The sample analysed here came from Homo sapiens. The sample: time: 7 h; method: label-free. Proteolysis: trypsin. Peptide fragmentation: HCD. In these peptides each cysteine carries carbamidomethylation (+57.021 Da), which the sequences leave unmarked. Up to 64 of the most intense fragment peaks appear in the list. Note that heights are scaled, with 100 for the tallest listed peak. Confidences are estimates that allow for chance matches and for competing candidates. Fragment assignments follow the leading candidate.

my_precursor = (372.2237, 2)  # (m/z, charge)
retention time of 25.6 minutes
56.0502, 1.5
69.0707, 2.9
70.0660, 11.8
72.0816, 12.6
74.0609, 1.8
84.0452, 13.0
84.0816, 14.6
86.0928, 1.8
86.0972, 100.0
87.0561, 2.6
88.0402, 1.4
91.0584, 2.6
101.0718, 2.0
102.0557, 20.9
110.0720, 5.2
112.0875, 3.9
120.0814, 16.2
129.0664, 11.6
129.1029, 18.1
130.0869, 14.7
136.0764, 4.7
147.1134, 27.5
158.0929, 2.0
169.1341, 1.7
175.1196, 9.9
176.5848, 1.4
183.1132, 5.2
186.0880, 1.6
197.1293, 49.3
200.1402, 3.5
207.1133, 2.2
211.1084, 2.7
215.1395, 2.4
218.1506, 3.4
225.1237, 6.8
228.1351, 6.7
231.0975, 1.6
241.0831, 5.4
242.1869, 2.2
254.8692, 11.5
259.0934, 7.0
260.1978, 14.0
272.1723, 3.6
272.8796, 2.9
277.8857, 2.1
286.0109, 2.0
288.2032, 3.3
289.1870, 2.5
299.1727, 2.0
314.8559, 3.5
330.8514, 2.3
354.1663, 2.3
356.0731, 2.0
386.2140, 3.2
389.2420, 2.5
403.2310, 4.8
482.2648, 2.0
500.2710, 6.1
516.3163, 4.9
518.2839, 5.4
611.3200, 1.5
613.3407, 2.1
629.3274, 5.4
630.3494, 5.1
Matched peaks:
m/z 84.0816: imm. K-NH3
m/z 86.0972: imm. L/I
m/z 87.0561: imm. N
m/z 129.1029: y1-H2O
m/z 130.0869: y1-NH3
m/z 147.1134: y1
m/z 200.1402: a2
m/z 211.1084: b2-NH3
m/z 218.1506: y2
m/z 228.1351: b2
m/z 289.1870: y3
m/z 299.1727: int(INA)
m/z 403.2310: y4
m/z 516.3163: y5
Proposed peptides:
1. LNINAAK (99%)
Modifications: none; Elemental formula: C32H58N10O10; Mass error: -1.2 ppm; Explained intensity: 41%; Bond coverage: 5 of 6; Protein: Adenosine deaminase (ADA, P00813); Location: 325-331; Measured neutral mass: 742.433 Da